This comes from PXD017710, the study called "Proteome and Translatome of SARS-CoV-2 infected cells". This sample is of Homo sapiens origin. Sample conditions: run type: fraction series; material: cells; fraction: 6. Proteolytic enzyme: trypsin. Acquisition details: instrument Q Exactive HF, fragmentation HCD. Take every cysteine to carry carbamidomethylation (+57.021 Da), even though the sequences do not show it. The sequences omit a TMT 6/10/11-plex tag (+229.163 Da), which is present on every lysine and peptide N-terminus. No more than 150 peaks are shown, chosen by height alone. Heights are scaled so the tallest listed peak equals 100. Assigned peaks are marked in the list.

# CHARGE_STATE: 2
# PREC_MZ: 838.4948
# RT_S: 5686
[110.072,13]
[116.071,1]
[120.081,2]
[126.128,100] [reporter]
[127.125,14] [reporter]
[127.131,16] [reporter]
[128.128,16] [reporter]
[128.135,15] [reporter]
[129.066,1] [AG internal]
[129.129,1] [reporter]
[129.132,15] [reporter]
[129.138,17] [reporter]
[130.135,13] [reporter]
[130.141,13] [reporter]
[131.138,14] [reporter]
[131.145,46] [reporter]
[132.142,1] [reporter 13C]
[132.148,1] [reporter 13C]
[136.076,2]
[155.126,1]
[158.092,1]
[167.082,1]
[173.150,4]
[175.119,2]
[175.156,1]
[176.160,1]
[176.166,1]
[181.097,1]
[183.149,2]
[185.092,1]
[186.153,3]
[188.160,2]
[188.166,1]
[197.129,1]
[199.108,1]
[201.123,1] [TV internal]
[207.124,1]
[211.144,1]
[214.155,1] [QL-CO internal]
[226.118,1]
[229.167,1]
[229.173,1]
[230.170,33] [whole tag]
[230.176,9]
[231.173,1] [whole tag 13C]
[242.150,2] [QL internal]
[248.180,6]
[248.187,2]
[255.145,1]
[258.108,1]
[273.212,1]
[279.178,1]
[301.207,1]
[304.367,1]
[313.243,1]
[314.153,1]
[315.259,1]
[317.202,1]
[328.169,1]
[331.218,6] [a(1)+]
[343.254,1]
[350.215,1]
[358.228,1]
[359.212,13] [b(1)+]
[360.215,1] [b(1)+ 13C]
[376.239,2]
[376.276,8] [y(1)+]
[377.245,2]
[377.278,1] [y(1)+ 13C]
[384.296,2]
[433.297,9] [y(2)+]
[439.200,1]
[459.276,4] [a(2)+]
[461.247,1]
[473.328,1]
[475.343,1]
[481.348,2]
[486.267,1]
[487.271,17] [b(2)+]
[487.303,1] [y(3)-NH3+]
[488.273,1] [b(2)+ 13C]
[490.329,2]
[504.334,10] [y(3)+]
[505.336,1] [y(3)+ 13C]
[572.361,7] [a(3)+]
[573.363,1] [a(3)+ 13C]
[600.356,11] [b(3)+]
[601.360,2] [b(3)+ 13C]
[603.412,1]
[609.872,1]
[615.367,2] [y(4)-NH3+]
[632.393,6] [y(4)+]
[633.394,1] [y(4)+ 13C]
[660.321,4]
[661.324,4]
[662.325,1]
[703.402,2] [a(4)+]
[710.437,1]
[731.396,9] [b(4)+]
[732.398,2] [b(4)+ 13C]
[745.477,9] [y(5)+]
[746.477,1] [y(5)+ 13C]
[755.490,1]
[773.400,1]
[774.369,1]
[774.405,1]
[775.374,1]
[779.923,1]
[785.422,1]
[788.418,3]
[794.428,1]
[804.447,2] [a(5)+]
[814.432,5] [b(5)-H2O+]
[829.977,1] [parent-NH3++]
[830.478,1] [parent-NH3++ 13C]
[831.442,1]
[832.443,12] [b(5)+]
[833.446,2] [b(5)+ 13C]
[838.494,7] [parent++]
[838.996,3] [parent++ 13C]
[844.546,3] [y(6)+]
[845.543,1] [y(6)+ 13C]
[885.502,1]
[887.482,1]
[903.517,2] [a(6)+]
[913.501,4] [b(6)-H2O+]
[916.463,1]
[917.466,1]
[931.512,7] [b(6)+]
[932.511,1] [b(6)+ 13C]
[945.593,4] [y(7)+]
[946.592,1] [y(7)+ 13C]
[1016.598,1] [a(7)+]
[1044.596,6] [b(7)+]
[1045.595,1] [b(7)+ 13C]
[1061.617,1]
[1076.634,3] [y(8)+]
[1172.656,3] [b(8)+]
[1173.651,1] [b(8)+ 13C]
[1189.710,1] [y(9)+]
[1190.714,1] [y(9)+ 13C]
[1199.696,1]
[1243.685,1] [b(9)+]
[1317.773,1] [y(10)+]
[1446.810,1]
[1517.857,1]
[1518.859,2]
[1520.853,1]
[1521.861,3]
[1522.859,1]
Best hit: EQLMTVLQAGK [99%]
Mods: only the fixed ones | Monoisotopic mass: 1674.9744 Da | Precursor error: +0.4 ppm | Matched intensity: 81% | Source protein: Myb-binding protein 1A (MYBBP1A, Q9BQG0)